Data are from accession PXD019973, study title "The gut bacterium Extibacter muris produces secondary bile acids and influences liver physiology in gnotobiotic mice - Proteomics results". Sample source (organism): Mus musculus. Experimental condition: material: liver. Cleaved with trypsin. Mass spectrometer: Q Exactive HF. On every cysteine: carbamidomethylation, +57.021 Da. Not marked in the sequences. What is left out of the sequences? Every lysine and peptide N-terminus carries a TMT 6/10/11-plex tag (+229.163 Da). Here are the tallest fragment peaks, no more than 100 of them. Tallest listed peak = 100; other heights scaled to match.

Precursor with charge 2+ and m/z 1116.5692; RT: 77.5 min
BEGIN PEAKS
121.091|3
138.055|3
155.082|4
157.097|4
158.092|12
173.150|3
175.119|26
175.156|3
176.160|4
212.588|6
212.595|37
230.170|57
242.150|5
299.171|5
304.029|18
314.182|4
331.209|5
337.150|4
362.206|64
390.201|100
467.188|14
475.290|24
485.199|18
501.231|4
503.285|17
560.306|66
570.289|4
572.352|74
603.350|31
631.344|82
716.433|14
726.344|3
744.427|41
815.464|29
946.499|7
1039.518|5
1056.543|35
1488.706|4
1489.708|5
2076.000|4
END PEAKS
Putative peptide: CIGAIAMTEPGAGSDLQGVR - firm
Chemical formula: C90[13C]4H159N26[15N]O31S2; Mass error: -0.1 ppm; Intensity explained: 87%; Bonds covered: 11 of 19; From protein: Long-chain specific acyl-CoA dehydrogenase, mitochondrial (Acadl, P51174); Protein positions: 166-185; Taxon: Mus musculus; Order taken from the database: T8-E9, P10-D15, L16-Q17, G18-V19
Fragment matches: 390.201 (b1), 631.344 (b4), 572.352 (y5), 560.306 (b3), 362.206 (a1), 230.170 (cleaved tag), 744.427 (b5), 1056.543 (y11), 603.350 (a4), 815.464 (b6), 175.119 (y1), 475.290 (a2), 485.199 (int(PGAGSD)), 503.285 (b2), 716.433 (a5), 158.092 (y1-NH3), 946.499 (b7), 331.209 (y3), 242.150 (int(LQ)), 1039.518 (y11-NH3), 299.171 (int(LQG)), 1489.708 (y15 iso1), 1488.706 (y15), 314.182 (y3-NH3), 157.097 (int(GV)), 155.082 (int(PG))